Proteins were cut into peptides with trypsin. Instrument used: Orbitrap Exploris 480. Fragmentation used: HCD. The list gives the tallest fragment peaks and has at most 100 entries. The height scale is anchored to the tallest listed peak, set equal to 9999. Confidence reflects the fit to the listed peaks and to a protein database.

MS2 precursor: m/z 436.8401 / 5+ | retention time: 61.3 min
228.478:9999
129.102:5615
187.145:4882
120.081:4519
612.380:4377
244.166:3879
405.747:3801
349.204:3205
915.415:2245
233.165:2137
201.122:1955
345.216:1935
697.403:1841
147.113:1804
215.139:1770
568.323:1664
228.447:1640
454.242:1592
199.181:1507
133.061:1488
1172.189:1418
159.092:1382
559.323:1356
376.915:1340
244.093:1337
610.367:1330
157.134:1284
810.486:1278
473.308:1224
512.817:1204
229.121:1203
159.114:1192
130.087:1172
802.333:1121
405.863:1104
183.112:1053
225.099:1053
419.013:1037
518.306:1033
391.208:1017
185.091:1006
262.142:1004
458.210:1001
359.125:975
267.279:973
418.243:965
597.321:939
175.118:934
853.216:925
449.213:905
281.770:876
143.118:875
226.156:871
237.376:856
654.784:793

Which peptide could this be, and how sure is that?
LDQDWKEIQTLLSHKTPK 0.99

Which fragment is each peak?
129.102 (y1-H2O) | 130.087 (y1-NH3) | 147.113 (y1) | 159.092 (Imm-W) | 201.122 (a2) | 226.156 (y2-H2O) | 229.121 (b2) | 244.166 (y2) | 345.216 (y3) | 349.204 (y6^2+) | 405.747 (y7^2+) | 449.213 (b7-H2O^2+) | 454.242 (int(SHKT)) | 458.210 (b7^2+) | 473.308 (y4) | 512.817 (y9^2+) | 568.323 (y10-NH3^2+) | 610.367 (y5) | 697.403 (y6) | 810.486 (y7) | 915.415 (b7)

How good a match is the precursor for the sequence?
Referenced to the computed m/z of 436.8400, the error is +0.2 ppm.

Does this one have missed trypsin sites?
The sequence shows 2: after K6 and K15.

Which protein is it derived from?
Nucleolar protein 14 (NOP14, P78316), residues 221 to 238.

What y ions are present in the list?
y1, y2, y3, y4, y5, y6, y7 and y9.